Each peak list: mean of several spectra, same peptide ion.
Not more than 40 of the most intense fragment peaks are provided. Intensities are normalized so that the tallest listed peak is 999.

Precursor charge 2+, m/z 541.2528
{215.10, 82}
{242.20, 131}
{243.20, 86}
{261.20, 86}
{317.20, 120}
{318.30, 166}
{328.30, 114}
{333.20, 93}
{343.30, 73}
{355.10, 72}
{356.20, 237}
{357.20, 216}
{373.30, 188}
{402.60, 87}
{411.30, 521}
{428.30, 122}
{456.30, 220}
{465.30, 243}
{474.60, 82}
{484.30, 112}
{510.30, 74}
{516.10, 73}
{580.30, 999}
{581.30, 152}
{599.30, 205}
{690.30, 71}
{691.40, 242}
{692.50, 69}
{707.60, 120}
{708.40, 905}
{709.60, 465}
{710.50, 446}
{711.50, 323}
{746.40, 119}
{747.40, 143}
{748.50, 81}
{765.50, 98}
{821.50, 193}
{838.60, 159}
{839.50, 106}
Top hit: EMIQDFGGGK (99%)
Mods: none
Formula: C46H72N12O16S
Calculated mass: 1080.4910 Da
Matched intensity: 62%
Cleavages seen: 5 of 9
Protein match: Uroporphyrinogen decarboxylase (hem12, Q9USJ5)
Location: 317-326
Peak identities:
{215.10, 82} none
{242.20, 131} none
{243.20, 86} none
{261.20, 86} b2 or y3
{317.20, 120} none
{318.30, 166} y4
{328.30, 114} none
{333.20, 93} none
{343.30, 73} none
{355.10, 72} none
{356.20, 237} b3-H2O
{357.20, 216} none
{373.30, 188} none
{402.60, 87} none
{411.30, 521} y8++
{428.30, 122} none
{456.30, 220} none
{465.30, 243} y5
{474.60, 82} none
{484.30, 112} b4-H2O
{510.30, 74} none
{516.10, 73} none
{580.30, 999} y6
{581.30, 152} y6 isotope
{599.30, 205} b5-H2O
{690.30, 71} y7-H2O
{691.40, 242} y7-NH3
{692.50, 69} y7-NH3 isotope
{707.60, 120} none
{708.40, 905} y7
{709.60, 465} y7 isotope
{710.50, 446} none
{711.50, 323} none
{746.40, 119} b6-H2O
{747.40, 143} b6-NH3
{748.50, 81} b6-NH3 isotope
{765.50, 98} none
{821.50, 193} y8
{838.60, 159} none
{839.50, 106} none

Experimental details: Source species: Schizosaccharomyces pombe. Precursor fragmentation: CID. The fragment scans are low resolution (about ±0.5 m/z).